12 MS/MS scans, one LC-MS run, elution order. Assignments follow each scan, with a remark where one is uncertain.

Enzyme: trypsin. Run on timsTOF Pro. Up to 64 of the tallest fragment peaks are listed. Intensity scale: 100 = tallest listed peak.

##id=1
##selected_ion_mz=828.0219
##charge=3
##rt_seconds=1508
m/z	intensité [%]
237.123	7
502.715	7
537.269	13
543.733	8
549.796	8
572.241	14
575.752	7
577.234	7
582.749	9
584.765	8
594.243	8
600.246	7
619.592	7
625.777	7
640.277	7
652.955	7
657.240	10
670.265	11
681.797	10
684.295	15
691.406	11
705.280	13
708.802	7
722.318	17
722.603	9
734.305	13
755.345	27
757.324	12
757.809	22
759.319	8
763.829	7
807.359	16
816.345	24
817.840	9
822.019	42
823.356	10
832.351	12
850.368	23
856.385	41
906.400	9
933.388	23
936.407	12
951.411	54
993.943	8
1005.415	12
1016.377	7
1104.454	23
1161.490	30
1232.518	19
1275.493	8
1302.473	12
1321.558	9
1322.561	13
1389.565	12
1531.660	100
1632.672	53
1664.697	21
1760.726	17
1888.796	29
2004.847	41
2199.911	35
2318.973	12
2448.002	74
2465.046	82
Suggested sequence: TYNTNQQTPDSAGTM(ox)TAM(diox)MSGVK (prob. 0.20); TYNTNQQTPDSAGTM(ox)TAMM(diox)SGVK (prob. 0.20); something unlisted (prob. 0.60)
Same sequence; the site is what is uncertain.
Marked peaks, taking the likeliest candidate:
- a2, 237.123
- y10-H2O 2+, 543.733
- y11-H2O 2+, 572.241
- b5-NH3, 577.234
- b5, 594.243
- y6, 684.295
- b6-NH3, 705.280
- y14-H2O 2+, 708.802
- b6, 722.318
- y7, 755.345
- y15-H2O 2+, 757.324
- y15-NH3 2+, 757.809
- parent-H2O 3+, 822.019
- b7-H2O, 832.351
- b7, 850.368
- y8, 856.385
- b8-H2O, 933.388
- y18-NH3 2+, 936.407
- b8, 951.411
- y10, 1104.454
- y11, 1161.490
- y12, 1232.518
- b12, 1321.558
- b12 iso1, 1322.561
- y15, 1531.660
- y16, 1632.672
- y17, 1760.726
- y18, 1888.796
- y21-H2O, 2199.911

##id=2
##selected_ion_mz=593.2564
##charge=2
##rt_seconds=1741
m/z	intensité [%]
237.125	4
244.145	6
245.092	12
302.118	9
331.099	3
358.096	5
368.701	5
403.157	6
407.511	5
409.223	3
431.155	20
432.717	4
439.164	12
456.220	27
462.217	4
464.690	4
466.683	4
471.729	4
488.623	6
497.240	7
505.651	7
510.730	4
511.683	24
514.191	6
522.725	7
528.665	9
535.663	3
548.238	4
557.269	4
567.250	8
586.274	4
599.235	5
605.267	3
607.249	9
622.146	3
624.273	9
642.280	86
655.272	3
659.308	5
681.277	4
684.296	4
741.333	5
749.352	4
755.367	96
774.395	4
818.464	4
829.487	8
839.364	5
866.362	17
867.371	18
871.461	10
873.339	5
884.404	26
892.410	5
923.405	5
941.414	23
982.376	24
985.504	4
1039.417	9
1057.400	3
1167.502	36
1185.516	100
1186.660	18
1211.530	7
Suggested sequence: FN(-nh3)GELGEHDGK (prob. 0.75); something unlisted (prob. 0.25)
Marked peaks:
- b2, 245.092
- b3, 302.118
- b4, 431.155
- y4, 456.220
- y9-H2O 2+, 462.217
- y10-H2O 2+, 510.730
- y5-H2O, 567.250
- y6-H2O, 624.273
- y6, 642.280
- y7, 755.367
- a8, 839.364
- b8, 867.371
- y8, 884.404
- y9-H2O, 923.405
- y9, 941.414
- b9, 982.376
- b10, 1039.417
- parent, 1185.516

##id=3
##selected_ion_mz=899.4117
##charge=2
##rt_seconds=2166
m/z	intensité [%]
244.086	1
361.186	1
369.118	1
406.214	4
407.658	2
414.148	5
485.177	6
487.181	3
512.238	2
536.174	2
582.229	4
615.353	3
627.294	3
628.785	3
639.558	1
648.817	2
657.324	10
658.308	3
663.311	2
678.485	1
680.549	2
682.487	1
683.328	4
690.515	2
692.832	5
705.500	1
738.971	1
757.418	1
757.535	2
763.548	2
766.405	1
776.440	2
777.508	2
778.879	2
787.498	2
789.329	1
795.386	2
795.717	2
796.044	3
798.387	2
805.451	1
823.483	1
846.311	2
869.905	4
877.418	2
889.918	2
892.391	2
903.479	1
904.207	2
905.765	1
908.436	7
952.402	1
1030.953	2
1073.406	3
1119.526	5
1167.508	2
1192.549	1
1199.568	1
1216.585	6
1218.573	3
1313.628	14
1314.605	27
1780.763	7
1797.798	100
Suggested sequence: C(cam)VGN(-nh3)APPPNPQGC(cam)YRK (prob. 0.40); something unlisted (prob. 0.60)
Marked peaks:
- b4, 414.148
- b5, 485.177
- b6, 582.229
- y11-NH3 2+, 648.817
- y11 2+, 657.324
- y5, 683.328
- y12 2+, 692.832
- y7, 908.436
- y9, 1119.526
- y10-NH3, 1199.568
- y10, 1216.585
- y11, 1313.628
- parent, 1797.798

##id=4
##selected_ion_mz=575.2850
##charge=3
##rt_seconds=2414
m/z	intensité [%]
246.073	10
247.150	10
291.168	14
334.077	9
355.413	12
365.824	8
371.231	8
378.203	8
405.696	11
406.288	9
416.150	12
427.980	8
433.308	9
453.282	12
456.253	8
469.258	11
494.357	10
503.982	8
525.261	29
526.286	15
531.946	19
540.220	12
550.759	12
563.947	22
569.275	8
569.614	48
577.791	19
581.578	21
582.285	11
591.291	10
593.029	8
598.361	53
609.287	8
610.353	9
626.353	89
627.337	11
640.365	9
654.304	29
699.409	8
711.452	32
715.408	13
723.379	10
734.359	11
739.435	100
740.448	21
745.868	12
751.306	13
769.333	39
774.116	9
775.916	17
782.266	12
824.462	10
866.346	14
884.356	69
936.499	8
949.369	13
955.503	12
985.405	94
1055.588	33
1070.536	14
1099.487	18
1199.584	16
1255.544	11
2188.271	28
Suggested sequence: unassigned

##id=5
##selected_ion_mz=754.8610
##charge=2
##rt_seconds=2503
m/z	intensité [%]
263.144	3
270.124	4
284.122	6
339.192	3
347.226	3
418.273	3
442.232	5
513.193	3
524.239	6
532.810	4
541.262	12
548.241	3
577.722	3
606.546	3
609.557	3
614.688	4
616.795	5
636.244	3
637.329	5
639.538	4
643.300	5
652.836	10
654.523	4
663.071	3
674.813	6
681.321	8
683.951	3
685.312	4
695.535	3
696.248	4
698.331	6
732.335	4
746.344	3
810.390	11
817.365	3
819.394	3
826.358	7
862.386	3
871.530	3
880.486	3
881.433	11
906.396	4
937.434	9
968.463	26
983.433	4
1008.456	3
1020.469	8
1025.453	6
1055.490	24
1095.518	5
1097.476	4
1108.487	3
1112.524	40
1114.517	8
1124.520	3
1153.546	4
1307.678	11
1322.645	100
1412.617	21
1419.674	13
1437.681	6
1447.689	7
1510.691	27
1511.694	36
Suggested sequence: ADPIGSSAYNDALSK (prob. 0.99)
Chemical formula: C64H101N17O25
Marked peaks:
- b3, 284.122
- y3, 347.226
- y4, 418.273
- b6, 541.262
- y11-NH3 2+, 548.241
- y13-H2O 2+, 652.836
- b8-H2O, 681.321
- parent-NH3 2+, 746.344
- y7, 810.390
- b9, 862.386
- y8, 881.433
- y9, 968.463
- y10, 1055.490
- y11, 1112.524
- y13, 1322.645
- y14-H2O, 1419.674
- y14, 1437.681

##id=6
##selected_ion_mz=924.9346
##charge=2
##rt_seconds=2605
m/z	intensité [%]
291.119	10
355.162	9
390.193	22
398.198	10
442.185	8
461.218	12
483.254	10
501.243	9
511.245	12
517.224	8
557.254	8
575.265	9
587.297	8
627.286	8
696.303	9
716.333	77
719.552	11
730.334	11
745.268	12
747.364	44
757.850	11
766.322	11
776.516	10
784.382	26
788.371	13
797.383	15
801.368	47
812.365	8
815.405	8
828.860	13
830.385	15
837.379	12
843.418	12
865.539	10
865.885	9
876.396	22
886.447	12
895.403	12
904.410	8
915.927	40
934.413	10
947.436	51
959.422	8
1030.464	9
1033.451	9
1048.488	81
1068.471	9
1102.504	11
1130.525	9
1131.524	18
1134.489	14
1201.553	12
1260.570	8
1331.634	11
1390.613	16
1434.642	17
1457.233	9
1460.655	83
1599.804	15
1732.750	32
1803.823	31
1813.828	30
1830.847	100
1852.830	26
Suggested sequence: KDGEAFVEATPENAVNGT (prob. 0.85); something unlisted (prob. 0.15)
Chemical formula: C78H121N21O31
Marked peaks:
- y4, 390.193
- int. PENAV, 511.245
- y6-H2O, 557.254
- y6, 575.265
- b14 2+, 730.334
- b7, 747.364
- y8, 801.368
- b8, 876.396
- parent-H2O 2+, 915.927
- b9, 947.436
- b10-H2O, 1030.464
- b10, 1048.488
- y11, 1102.504
- y12, 1201.553
- y13-NH3, 1331.634

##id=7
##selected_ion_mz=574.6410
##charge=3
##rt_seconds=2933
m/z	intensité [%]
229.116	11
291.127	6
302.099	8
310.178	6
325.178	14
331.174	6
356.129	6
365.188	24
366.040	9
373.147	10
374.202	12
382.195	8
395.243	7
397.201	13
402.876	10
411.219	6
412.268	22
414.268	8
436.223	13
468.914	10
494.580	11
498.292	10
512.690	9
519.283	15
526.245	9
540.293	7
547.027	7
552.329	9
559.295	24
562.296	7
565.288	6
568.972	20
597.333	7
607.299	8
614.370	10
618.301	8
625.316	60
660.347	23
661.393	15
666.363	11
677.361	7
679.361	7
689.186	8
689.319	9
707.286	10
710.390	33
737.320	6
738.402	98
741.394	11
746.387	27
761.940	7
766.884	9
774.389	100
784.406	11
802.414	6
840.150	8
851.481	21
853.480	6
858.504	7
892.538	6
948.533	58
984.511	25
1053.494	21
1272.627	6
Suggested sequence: (cam)-VRVM(ox)TNPLLVESYK (prob. 0.70); something unlisted (prob. 0.30)
Marked peaks:
- int. VE, 229.116
- y2, 310.178
- b3-NH3, 395.243
- y3, 397.201
- b3, 412.268
- b7 2+, 436.223
- y4, 526.245
- b9-H2O 2+, 540.293
- b4, 559.295
- parent-NH3 3+, 568.972
- y5-H2O, 607.299
- y5, 625.316
- b5, 660.347
- b6-CH4SO, 710.390
- y6, 738.402
- a6, 746.387
- b6, 774.389
- y7, 851.481
- y8, 948.533
- b8, 984.511

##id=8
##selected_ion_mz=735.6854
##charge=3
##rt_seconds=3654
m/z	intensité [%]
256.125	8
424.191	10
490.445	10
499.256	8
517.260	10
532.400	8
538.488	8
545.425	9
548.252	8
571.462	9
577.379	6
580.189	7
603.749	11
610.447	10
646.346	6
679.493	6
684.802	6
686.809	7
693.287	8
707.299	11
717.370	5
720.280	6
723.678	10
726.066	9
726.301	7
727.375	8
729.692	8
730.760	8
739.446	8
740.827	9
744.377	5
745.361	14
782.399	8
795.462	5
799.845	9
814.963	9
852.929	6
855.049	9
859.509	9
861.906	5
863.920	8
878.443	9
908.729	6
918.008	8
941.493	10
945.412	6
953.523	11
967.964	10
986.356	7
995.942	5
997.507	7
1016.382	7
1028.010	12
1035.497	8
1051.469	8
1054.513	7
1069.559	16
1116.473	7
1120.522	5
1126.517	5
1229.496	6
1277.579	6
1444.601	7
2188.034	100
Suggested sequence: PGTINPHTNFEC(cam)EVYVLSK (prob. 0.65); something unlisted (prob. 0.35)
Marked peaks:
- b3, 256.125
- y8 2+, 499.256
- b12 2+, 684.802
- b7, 717.370
- parent-H2O 3+, 729.692
- y14 2+, 861.906
- y8, 997.507
- y18 2+, 1054.513

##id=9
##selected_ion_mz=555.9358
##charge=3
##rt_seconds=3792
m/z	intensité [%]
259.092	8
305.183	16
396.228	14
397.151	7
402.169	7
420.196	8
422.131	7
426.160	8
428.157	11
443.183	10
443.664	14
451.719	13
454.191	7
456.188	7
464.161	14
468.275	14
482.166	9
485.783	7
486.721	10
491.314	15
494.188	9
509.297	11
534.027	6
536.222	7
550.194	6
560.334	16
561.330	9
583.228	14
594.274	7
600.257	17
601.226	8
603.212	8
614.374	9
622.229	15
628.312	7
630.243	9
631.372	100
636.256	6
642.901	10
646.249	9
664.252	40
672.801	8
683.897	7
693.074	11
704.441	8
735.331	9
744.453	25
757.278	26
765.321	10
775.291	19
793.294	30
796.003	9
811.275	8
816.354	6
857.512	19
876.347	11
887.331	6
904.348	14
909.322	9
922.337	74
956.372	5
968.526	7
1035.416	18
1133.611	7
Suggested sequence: M(ox)TNTAEQ(deam)EIAALASAK (prob. 0.80); M(ox)TN(deam)TAEQEIAALASAK (prob. 0.05); something unlisted (prob. 0.15)
Same sequence; the site is what is uncertain.
Marked peaks, taking the likeliest candidate:
- int. EQ(deam), 259.092
- y3, 305.183
- y6, 560.334
- b6-CH4SO, 600.257
- y7, 631.372
- a6, 636.256
- b6-H2O, 646.249
- b6, 664.252
- y8, 744.453
- b7-H2O, 775.291
- b7, 793.294
- b8, 922.337
- b9, 1035.416

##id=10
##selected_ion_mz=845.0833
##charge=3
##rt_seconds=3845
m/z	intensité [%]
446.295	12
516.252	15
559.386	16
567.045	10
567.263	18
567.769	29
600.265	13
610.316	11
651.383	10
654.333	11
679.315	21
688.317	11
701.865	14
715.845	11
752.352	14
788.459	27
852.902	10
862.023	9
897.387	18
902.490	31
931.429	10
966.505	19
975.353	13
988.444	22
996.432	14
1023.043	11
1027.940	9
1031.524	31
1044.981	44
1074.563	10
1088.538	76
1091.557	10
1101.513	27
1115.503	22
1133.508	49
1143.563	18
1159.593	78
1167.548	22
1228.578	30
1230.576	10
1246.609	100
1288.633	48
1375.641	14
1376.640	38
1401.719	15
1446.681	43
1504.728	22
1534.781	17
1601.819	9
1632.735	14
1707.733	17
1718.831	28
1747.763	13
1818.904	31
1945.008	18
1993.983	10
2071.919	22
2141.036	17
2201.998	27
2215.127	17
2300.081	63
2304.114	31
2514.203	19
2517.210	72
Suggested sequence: unknown

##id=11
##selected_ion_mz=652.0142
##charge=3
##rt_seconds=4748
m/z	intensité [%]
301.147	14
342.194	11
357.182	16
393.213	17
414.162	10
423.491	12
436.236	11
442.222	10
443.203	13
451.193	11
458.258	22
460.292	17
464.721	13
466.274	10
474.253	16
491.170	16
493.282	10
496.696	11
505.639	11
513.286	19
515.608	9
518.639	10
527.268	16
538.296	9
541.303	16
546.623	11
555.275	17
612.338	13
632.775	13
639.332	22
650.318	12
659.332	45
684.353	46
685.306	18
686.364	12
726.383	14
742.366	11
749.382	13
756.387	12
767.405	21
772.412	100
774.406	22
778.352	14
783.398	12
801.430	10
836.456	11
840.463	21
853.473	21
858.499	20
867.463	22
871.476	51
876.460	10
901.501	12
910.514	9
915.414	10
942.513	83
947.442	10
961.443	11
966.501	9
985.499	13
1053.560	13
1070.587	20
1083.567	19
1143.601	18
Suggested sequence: VELDQVVTQAVLSNPDVK (prob. 0.90)
Chemical formula: C85H144N22O30
Marked peaks:
- int. TQA, 301.147
- b3, 342.194
- int. SNPD, 414.162
- y4, 458.258
- y5-NH3, 555.275
- y6, 659.332
- b6, 684.353
- y7, 772.412
- y8-H2O, 853.473
- b8-NH3, 867.463
- y8, 871.476
- y9, 942.513
- y10-NH3, 1053.560
- y10, 1070.587
- b10, 1083.567

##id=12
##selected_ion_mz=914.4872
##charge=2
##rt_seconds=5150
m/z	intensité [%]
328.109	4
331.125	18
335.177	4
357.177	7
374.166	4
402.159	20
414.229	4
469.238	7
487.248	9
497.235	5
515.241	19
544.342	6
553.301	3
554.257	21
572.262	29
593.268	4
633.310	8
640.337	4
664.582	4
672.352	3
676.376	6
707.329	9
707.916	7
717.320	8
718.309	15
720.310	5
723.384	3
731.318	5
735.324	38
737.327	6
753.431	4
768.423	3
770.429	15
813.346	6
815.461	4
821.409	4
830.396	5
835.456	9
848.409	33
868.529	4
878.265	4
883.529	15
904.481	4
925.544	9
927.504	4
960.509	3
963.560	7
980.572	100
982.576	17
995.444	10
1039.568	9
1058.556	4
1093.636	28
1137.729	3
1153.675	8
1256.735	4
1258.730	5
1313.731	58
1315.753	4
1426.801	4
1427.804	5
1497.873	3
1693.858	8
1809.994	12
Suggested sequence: (cam)-SADALGYIPLPENVIAK (prob. 0.50); SAD(cam)ALGYIPLPENVIAK (prob. 0.25); something unlisted (prob. 0.25)
Same sequence; the site is what is uncertain.
Marked peaks, taking the likeliest candidate:
- b3, 331.125
- int. DALG, 357.177
- a4, 374.166
- b4, 402.159
- a5, 487.248
- b5-H2O, 497.235
- b5, 515.241
- y5, 544.342
- b6-H2O, 554.257
- b6, 572.262
- a7, 707.329
- b7-H2O, 717.320
- b7, 735.324
- y7, 770.429
- b8-H2O, 830.396
- b8, 848.409
- y8, 883.529
- y9-NH3, 963.560
- y9, 980.572
- b10, 1058.556
- y10, 1093.636
- y11, 1256.735
- y12, 1313.731
- y13, 1426.801
- y13 iso1, 1427.804
- y14, 1497.873